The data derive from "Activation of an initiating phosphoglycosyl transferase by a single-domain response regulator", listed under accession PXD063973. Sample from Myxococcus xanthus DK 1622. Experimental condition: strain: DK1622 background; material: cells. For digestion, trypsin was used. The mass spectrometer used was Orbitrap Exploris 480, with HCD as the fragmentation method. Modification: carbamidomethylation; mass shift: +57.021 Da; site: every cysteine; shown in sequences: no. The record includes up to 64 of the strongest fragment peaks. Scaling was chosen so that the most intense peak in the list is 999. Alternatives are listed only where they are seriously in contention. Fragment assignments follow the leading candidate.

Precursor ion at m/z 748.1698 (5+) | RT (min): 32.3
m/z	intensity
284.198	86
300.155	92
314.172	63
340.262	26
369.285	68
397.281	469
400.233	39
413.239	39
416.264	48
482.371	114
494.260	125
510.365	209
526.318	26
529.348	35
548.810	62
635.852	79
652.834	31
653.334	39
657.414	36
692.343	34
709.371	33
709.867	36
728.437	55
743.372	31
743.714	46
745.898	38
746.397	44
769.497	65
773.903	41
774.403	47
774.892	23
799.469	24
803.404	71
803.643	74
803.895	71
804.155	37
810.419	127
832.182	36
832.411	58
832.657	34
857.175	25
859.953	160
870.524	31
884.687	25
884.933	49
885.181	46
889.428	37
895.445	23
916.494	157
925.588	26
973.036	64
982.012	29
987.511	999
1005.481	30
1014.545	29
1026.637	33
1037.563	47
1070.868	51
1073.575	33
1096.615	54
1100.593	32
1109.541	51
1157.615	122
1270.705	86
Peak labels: b3 = 314.172; y10++ = 548.810; y6 = 728.437; y10 = 1096.615; y3 = 416.264; y14++ isotope = 774.403; y14++ = 773.903; y12++ isotope = 653.334; b4 = 413.239; y13++ isotope = 709.867; y5 = 657.414; y4 = 529.348; y13++ = 709.371; y8 = 870.524; y12++ = 652.834; y7 = 799.469; b17++ = 895.445
Possible identities:
1) AIEVDPTEAEAHRDAALCQLELGEPEAAAQLLQR plus a sodium ion in place of a proton (+21.982 Da), site not determined - 40%
2) none of these - 60%